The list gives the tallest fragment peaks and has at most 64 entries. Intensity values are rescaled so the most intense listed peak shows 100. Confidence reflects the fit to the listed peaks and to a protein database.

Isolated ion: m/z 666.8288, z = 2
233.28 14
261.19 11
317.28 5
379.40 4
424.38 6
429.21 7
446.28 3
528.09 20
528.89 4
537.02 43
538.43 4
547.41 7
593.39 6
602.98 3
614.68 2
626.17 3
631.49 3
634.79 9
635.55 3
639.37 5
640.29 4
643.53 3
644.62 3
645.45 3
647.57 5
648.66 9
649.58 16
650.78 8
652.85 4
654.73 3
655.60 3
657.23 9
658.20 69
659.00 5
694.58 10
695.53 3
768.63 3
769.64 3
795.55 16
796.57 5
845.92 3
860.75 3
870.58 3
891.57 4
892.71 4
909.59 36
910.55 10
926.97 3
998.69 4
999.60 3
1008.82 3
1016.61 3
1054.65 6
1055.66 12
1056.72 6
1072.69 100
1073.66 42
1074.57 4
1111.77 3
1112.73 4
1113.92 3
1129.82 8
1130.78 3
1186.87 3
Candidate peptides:
  FIYNTM(+15.99)TELGK (prob. 99%)
Chemical formula: C60H93N13O19S; Theoretical neutral mass: 1331.6431 Da; Matched intensity: 76%; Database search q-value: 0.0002; Stretches of unproven order: F1-I2, T7-E8
Annotation: 317.28 (y3 +LGK), 547.41 (y5 +TE), 694.58 (y6 +M(+15.99)), 795.55 (y7 +T), 909.59 (y8 +N), 1072.69 (y9 +Y), 537.02 (y9^2+), 261.19 (b2 +FI), 424.38 (b3 +Y), 538.43 (b4 +N), 639.37 (b5 +T), 1016.61 (b8 +M(+15.99)TE), 1129.82 (b9 +L), 1186.87 (b10 +G), 891.57 (y8-H2O), 1054.65 (y9-H2O), 1055.66 (y9-NH3), 528.09 (y9-H2O^2+), 870.58 (b7-NH3), 998.69 (b8-H2O), 1111.77 (b9-H2O), 1112.73 (b9-NH3), 233.28 (a2), 658.20 (prec-H2O^2+), 695.53 (y6 isotope), 796.57 (y7 isotope), 910.55 (y8 isotope), 1056.72 (y9-NH3 isotope), 1073.66 (y9 isotope), 1113.92 (b9-NH3 isotope), 1130.78 (b9 isotope)

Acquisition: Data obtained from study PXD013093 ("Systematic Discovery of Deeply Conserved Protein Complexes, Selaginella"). Sample source (organism): Selaginella moellendorffii. Sample details: run type: fraction series; material: green tissue; extract: native protein extract, size exclusion chromatography; fraction: SEC fraction 05. Proteins were cut into peptides with trypsin. Spectra were acquired on Orbitrap Fusion Lumos. Expect fragment mass errors of up to 0.5 m/z.